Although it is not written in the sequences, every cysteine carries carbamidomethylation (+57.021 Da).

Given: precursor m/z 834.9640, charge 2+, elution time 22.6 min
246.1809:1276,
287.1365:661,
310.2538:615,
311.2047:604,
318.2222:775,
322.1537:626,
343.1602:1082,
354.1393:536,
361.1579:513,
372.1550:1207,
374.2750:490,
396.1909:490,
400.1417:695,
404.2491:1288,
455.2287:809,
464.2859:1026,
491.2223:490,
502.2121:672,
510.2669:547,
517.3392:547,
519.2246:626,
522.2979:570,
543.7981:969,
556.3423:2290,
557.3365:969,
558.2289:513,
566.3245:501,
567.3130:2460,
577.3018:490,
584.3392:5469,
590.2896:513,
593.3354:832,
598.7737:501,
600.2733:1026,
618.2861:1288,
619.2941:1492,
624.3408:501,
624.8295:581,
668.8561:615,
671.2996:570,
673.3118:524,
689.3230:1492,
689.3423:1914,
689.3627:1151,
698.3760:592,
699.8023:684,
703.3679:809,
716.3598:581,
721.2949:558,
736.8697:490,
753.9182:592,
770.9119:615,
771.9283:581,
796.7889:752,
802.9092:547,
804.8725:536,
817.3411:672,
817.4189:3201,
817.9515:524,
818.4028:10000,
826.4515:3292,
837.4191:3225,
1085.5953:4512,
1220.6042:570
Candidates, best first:
1. KLDNIPTQNQISAVK (prob. 90%)
Elemental formula: C72H125N21O24
Intensity explained: 33%
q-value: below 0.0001
Measured neutral mass: 1667.913 Da
Interpreted peaks:
ion	m/z
y2	246.18
internal LDN	343.16
y4	404.25
y5	517.34
a5	556.34
b5-H2O	566.32
b5-NH3	567.31
b5	584.34
b11-H2O²⁺	624.34
b11-NH3²⁺	624.83
b13-H2O²⁺	703.37
y14²⁺	770.91
p-NH3²⁺	826.45
y10	1085.60

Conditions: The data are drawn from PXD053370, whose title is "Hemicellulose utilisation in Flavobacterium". The sample under study is from Flavobacterium sp. F52. Sample conditions: strain: DSM2064 (UW101); material: whole cells; medium: minimal A medium with glucose. Proteins were cut into peptides with trypsin. Measurements were performed with Orbitrap Fusion as the instrument.